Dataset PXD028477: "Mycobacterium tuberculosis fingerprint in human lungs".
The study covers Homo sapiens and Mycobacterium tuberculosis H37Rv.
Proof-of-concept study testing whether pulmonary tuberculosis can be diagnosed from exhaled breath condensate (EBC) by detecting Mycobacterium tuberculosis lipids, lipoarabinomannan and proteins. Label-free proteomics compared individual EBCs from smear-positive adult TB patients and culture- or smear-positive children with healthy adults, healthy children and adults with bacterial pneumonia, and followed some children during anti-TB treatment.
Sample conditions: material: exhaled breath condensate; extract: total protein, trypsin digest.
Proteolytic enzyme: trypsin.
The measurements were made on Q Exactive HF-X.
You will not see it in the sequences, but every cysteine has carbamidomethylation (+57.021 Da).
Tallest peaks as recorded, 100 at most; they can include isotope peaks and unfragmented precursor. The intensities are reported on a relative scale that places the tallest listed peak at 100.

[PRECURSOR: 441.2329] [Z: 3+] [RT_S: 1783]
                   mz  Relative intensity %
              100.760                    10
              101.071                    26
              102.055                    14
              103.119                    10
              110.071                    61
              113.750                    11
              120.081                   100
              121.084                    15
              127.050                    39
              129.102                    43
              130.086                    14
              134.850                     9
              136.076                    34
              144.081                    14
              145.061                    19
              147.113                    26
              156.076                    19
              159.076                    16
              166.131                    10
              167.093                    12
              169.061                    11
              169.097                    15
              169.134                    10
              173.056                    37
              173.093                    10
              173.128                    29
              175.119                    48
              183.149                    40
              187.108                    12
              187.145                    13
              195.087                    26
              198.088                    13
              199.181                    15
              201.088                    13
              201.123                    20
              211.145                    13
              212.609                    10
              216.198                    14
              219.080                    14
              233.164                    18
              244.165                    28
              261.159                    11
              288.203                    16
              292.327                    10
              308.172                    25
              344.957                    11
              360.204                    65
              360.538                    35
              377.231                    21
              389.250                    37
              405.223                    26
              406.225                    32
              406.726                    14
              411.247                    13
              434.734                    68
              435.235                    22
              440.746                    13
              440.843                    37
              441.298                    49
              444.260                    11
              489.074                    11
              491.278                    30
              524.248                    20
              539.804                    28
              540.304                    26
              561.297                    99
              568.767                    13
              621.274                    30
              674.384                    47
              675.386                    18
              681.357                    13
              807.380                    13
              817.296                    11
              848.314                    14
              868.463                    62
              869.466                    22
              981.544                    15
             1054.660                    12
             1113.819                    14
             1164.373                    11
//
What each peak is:
immonium H 110.071
a2 145.061
b2 173.056
y1 175.119
y2 288.203
int(IGH) 308.172
y10(3+) 360.204
y10(3+)+i 360.538
y3 389.250
int(PIGH) 405.223
y7(2+) 406.225
y7(2+)+i 406.726
y8(2+) 434.734
y8(2+)+i 435.235
y9(2+) 491.278
y10(2+) 539.804
y10(2+)+i 540.304
y5 561.297
y6 674.384
y6+i 675.386
y8 868.463
y8+i 869.466
y9 981.544
Leading candidate: GDAPIGHIGDTLR
Confidence in the match: confident, 99%
Calculated mass: 1320.6786 Da; Matched intensity: 44%; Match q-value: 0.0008; Protein match: Possible exported alanine and valine rich protein (Rv2668, P71965); Organism: Mycobacterium tuberculosis; Observed mass: 1320.677 Da; Termini: one end was not made by the enzyme; Stretches of unproven order: G1-D2, G9-D10